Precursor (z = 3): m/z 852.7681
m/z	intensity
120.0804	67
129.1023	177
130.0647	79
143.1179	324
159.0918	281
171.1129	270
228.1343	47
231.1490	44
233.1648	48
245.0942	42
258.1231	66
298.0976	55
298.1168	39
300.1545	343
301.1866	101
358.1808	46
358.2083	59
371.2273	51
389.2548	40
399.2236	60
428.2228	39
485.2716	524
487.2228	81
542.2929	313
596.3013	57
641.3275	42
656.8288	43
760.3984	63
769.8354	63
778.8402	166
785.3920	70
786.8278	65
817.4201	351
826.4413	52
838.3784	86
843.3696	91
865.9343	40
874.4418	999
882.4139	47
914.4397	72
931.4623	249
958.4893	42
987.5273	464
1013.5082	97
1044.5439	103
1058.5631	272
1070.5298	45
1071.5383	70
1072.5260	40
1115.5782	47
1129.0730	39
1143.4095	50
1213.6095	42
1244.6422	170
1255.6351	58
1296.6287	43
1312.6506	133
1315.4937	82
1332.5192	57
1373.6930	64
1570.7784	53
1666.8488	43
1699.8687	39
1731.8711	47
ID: AVEVQNK(+57.02)PM(+15.99)IEWALGGFQPSGPK
Certainty: 0.85
Modifications: carbamidomethylation on K7 and oxidation on M9
Theoretical neutral mass: 2555.2842 Da
Bond coverage: 15 of 22
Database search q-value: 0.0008
Protein match: DNA (cytosine-5)-methyltransferase 3A (DNMT3A, Q9Y6K1)
Residues whose order the peaks leave open: A1-V2, Q5-N6, P8-M9, F17-Q18, P19-S20, G21-K23
Interpreted peaks:
m/z 120.0804: immonium F
m/z 129.1023: y1-18
m/z 143.1179: a2
m/z 159.0918: immonium W
m/z 171.1129: b2
m/z 228.1343: int. VQ
m/z 245.0942: int. PM(+15.99)
m/z 258.1231: int. WA
m/z 300.1545: b3
m/z 301.1866: y3
m/z 358.1808: int. PM(+15.99)I
m/z 371.2273: a4
m/z 399.2236: b4
m/z 428.2228: int. QNK(+57.02)
m/z 485.2716: y5
m/z 487.2228: int. PM(+15.99)IE
m/z 596.3013: y6-17
m/z 641.3275: b6
m/z 656.8288: b11(2+)
m/z 760.3984: y7
m/z 785.3920: b13(2+)
m/z 817.4201: y8
m/z 826.4413: b7
m/z 865.9343: y16(2+)
m/z 874.4418: y9
m/z 958.4893: y17(2+)
m/z 987.5273: y10
m/z 1058.5631: y11
m/z 1070.5298: b9
m/z 1129.0730: y20(2+)
m/z 1244.6422: y12
m/z 1312.6506: b11
m/z 1373.6930: y13
m/z 1666.8488: y16-64

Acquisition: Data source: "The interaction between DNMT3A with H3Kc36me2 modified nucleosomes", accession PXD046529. Biological source: Homo sapiens. The protein sample was treated with trypsin for digestion. The experiment used Orbitrap Fusion Lumos as its mass spectrometer.